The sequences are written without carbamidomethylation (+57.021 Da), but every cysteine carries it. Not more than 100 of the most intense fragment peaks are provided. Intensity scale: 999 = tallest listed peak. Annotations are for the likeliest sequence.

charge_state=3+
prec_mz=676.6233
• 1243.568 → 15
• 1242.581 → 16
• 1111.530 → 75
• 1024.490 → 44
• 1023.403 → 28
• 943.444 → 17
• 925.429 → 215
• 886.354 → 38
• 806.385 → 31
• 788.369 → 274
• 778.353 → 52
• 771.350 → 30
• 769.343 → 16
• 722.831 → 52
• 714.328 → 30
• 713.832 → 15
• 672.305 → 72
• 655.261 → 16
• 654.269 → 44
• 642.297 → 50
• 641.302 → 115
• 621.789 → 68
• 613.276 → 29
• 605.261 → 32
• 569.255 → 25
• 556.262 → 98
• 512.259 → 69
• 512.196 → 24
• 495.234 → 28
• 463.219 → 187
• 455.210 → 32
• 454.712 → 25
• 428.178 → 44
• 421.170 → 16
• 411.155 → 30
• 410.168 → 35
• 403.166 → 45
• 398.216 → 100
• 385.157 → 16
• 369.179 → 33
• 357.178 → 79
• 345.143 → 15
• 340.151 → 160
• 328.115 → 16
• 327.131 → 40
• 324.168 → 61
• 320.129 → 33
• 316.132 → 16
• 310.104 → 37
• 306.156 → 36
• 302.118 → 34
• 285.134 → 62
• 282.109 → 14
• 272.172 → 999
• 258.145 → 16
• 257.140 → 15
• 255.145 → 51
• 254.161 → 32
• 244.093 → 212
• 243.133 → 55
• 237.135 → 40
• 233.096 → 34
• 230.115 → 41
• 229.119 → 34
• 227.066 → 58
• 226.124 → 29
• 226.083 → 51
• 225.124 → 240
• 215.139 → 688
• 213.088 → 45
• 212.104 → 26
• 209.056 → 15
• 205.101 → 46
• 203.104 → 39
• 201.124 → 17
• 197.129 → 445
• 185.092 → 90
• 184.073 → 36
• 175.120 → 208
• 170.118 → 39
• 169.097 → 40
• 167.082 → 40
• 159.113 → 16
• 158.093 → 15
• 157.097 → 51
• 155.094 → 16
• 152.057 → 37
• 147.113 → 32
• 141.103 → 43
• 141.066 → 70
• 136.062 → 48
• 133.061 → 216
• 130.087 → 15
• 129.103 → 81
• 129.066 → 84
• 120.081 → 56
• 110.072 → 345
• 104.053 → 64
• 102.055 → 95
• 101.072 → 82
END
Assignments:
175.120  y_1 +R
272.172  y_2 +P
886.354  y_7
1023.403  y_8 +H
512.196  y_8^2+
605.261  y_10^2+ +SV
243.133  b_2 +EL
158.093  y_1-17
254.161  y_2-18
255.145  y_2-17
398.216  y_4-98
512.259  y_5-98
641.302  y_6-98
788.369  y_7-98
925.429  y_8-98
463.219  y_8-98^2+
1024.490  y_9-98
1111.530  y_10-98
556.262  y_10-98^2+
1242.581  y_11-98
621.789  y_11-98^2+
672.305  y_12-98^2+
722.831  y_13-98^2+
225.124  b_2-18
340.151  b_3-18
569.255  b_5-18
102.055  a_1
215.139  a_2
185.092  int TT-18
201.124  int LD-28
203.104  int TT
205.101  int TM-28
212.104  int QT-18
229.119  int LD
230.115  int QT
233.096  int TM
237.135  int VH
244.093  int DQ
257.140  int HF-28
285.134  int HF
302.118  int TMS-18
306.156  int SVH-18
320.129  int TMS
324.168  int SVH
327.131  int DQT-18
345.143  int DQT
357.178  int LDQ
455.210  int MSVH
101.072  imm(Q)
104.053  imm(M)
110.072  imm(H)
120.081  imm(F)
Interpretation: ELDQTTMSVHFENGS[Phospho]PR
Reliability: 0.99
Modifications: phosphorylation on S15; Monoisotopic mass: 2026.8456 Da; Precursor mass error: +1.2 ppm; Intensity explained: 72%; Stretches of unproven order: E1-L2, D3-M7, S8-V9, F11-S15

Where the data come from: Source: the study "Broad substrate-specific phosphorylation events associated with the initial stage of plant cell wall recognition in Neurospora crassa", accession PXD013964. The material is from Neurospora crassa. The sample: strain: FGSC 2489; genotype: wild type; medium: Vogel's salts, pre-grown on 2% sucrose; treatment: D-xylose; dose: 2 mM; time: 2 minute; extract: IMAC phosphopeptide enrichment. The protease here was trypsin. Acquired on Q Exactive.